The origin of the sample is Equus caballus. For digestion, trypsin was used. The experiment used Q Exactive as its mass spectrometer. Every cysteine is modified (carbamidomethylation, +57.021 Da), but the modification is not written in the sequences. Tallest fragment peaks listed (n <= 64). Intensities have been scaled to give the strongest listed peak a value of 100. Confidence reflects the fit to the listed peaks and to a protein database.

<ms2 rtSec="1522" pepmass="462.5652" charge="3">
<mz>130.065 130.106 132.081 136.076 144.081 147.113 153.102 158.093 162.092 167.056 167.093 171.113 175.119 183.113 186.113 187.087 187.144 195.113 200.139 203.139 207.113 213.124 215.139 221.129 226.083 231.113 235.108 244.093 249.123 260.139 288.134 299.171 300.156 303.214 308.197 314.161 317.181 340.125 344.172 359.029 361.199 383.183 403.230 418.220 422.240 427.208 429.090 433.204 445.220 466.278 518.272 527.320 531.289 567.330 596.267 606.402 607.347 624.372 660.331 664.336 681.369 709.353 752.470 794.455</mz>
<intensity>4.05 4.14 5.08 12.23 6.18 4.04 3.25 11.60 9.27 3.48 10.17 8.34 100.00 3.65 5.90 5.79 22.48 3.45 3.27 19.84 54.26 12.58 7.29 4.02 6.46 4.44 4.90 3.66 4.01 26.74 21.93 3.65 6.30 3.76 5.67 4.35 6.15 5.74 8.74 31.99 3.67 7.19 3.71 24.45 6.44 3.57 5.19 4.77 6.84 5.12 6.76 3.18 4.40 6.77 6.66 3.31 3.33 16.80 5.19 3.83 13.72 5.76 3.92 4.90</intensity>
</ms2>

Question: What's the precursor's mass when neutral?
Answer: A neutral mass of 1384.674 Da follows from (m/z − 1.00728) × 3.

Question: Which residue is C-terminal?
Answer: Arginine, R.

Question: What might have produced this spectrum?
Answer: SFENNLNTYKR [99%]

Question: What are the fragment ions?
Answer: 175.119 y1, 303.214 y2, 466.278 y3, 567.330 y4, 681.369 y5, 794.455 y6, 235.108 b2, 158.093 y1-NH3, 664.336 y5-NH3, 207.113 a2, 136.076 immonium Y

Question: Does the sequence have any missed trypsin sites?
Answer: Yes: after K10 (1 in all).

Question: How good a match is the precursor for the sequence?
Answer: Using the theoretical m/z of 462.5651, one obtains an error of +0.2 ppm.

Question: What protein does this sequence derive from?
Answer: ATP-dependent 6-phosphofructokinase (PFKP, A0A5F5PZA2), residues 447 to 457.